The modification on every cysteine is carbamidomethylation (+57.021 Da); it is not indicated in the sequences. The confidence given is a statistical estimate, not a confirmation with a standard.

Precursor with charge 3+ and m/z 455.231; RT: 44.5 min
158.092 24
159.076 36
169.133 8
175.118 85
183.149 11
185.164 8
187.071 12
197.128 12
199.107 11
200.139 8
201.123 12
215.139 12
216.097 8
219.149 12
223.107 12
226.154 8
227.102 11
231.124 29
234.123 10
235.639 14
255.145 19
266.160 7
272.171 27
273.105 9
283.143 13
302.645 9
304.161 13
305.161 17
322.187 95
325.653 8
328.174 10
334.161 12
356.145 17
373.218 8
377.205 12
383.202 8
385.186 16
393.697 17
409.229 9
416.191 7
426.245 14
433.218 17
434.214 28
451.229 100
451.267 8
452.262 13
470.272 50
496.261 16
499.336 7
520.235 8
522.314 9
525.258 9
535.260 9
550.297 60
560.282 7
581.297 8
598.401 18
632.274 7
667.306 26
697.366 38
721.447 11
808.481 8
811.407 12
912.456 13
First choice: DAKHTNFVEFR
ID confidence: 99%
PTMs: none | Elemental formula: C61H90N18O18 | Explained intensity: 50% | Cleavages seen: 9 of 10 | Source protein: AP-2 complex subunit sigma (AP2S1, P53680) | Measured neutral mass: 1362.671 Da | Order not fixed by the main ion series: D1-A2
Assigned peaks: y1 +R (175.12); y2 +F (322.19); y3 +E (451.23); y4 +V (550.30); y5 +F (697.37); y6 +N (811.41); y7 +T (912.46); y8++ +H (525.26); b2 +DA (187.07); b6++ (334.16); y1-NH3 (158.09); y2-NH3 (305.16); y3-H2O (433.22); b4-H2O (434.21); b5-H2O (535.26); a2 (159.08); int. AK (200.14); int. TN (216.10); int. KH (266.16)

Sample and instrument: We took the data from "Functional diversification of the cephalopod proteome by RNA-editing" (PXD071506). Organisms in this study: Homo sapiens and Doryteuthis pealeii. Protease for the digest: trypsin. The instrument was Orbitrap Exploris 480, and the fragmentation method was HCD.